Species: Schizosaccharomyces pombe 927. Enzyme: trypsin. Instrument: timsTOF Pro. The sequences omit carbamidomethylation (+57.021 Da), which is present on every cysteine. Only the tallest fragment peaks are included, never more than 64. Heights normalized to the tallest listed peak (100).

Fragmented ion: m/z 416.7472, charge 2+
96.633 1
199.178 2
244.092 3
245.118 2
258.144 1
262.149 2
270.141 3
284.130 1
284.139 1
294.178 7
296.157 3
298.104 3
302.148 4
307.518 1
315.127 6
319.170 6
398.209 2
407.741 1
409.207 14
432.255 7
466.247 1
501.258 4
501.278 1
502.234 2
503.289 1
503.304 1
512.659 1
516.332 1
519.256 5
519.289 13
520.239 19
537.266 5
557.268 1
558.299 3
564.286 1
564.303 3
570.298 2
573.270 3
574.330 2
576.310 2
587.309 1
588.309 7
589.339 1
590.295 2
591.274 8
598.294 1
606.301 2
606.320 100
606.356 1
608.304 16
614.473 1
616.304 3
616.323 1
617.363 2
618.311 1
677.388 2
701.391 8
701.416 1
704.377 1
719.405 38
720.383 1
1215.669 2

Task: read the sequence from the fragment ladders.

Neutral mass 831.480 Da (precursor m/z 416.7472, 2+).

y ions: C-terminus first, starting mass water plus a proton (19.018):
y2 262.149: +243.131 = a gap that may be D + K, or R + S (this step gives no order)
y3 319.170: +57.021 = G
y4 432.255: +113.085 = L/I
y5 519.289: +87.034 = S
y6 606.320: +87.031 = S
y7 719.405: +113.085 = L/I
Intact peptide (MH+) less the final y ion: 113.08 = L/I

Sequence with mass gaps: LLSSLG{243.131}. Read L as L or I.

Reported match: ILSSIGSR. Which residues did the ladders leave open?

243.131: SR, 243.133 by calculation
Total: 831.481 Da calculated, 831.480 Da from the precursor.

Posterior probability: 99%
Fragment matches: 199.178 [a2]; 258.144 [int SIG]; 262.149 [y2]; 302.148 [y3-NH3]; 319.170 [y3]; 407.741 [parent-H2O++]; 432.255 [y4]; 501.278 [y5-H2O]; 519.289 [y5]; 588.309 [y6-H2O]; 606.320 [y6]; 701.391 [y7-H2O]; 719.405 [y7]